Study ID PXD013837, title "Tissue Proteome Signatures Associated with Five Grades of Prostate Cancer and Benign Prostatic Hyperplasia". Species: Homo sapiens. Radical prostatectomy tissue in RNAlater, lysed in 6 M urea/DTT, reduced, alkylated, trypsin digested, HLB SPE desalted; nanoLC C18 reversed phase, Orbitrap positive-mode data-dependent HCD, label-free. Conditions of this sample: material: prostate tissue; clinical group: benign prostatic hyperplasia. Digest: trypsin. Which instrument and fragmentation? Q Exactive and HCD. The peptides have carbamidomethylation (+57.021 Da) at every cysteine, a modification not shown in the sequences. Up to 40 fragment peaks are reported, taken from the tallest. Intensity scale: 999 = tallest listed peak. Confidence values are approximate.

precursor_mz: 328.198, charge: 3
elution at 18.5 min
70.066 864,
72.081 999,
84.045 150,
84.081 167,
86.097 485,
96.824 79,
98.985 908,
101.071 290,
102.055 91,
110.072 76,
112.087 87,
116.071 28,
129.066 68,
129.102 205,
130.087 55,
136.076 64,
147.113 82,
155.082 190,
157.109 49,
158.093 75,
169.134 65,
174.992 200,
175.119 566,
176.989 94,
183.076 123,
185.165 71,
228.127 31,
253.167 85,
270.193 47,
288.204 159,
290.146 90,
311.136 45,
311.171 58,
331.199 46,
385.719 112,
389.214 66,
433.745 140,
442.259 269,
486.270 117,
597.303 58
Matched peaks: 70.066 (imm P); 72.081 (imm V); 84.045 (imm Q-NH3); 86.097 (imm L/I); 101.071 (imm Q); 112.087 (imm R-NH3); 157.109 (y1-H2O); 158.093 (y1-NH3); 175.119 (y1); 185.165 (a2); 270.193 (int. LR); 290.146 (y2); 385.719 (y6++); 389.214 (y3); 433.745 (y7-NH3++); 442.259 (y7++); 486.270 (y4); 597.303 (y5-NH3)
First choice: VLRQPVDR 99%
Elemental formula: C42H75N15O12 | Calculated monoisotopic mass: 981.5720 Da | Explained intensity: 61% | Bonds covered: 6 of 7 | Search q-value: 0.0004 | Organism: Homo sapiens | Neutral mass: 981.572 Da | Order not fixed by the main ion series: R3-Q4